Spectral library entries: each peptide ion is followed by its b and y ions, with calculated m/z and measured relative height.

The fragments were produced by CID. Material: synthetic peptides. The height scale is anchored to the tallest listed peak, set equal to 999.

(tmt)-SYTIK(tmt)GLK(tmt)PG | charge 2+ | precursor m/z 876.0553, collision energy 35
480.266:10[b2] 529.360:20[y6^2] 530.350:30[y3] 581.313:30[b3]
585.902:10[y7^2] 611.384:10[b7^2] 636.426:10[y8^2] 694.397:20[b4]
700.456:50[y5] 717.958:20[y9^2] 790.013:999[b8^2] 1051.655:60[b5]
1057.713:40[y6] 1108.677:30[b6] 1170.797:20[y7] 1221.761:70[b7]
1271.845:20[y8]

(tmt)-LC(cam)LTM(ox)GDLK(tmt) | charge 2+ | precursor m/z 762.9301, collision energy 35
343.254:110[b1] 376.276:100[y1] 489.360:999[y2] 503.285:100[b2]
591.807:20[y8^2] 604.387:30[y3] 616.369:100[b3] 661.408:80[y4]
717.417:190[b4] 808.444:40[y5] 864.452:30[b5] 909.491:80[y6]
921.474:10[b6] 1022.575:40[y7] 1036.500:569[b7] 1149.585:70[b8]
1182.606:110[y8]

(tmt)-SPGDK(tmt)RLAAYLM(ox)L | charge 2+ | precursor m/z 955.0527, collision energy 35
317.202:94[b1] 471.276:12[b3] 550.335:35[b6^2] 586.303:999[b4]
606.877:24[b7^2] 626.322:24[y5] 642.395:106[b8^2] 662.405:505[y9^2]
677.914:129[b9^2] 697.359:12[y6] 719.918:12[y10^2] 748.429:12[y11^2]
759.446:329[b10^2] 796.955:212[y12^2] 810.443:12[y7] 815.988:376[b11^2]
889.505:200[b12^2] 943.561:12[b5] 966.544:12[y8] 1099.662:12[b6]
1212.746:12[b7] 1283.784:35[b8] 1323.802:529[y9] 1354.821:24[b9]
1517.884:24[b10] 1592.903:106[y12] 1630.968:12[b11]

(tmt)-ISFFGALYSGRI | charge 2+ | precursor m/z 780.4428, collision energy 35
343.254:40[b1] 430.286:20[b2] 577.355:30[b3] 595.320:20[y5]
609.319:10[y11^2] 708.404:20[y6] 714.896:160[b11^2] 724.423:999[b4]
836.462:40[y8] 852.482:60[b6] 965.566:80[b7] 983.531:40[y9]
1128.629:30[b8] 1130.599:30[y10] 1215.661:10[b9] 1217.631:140[y11]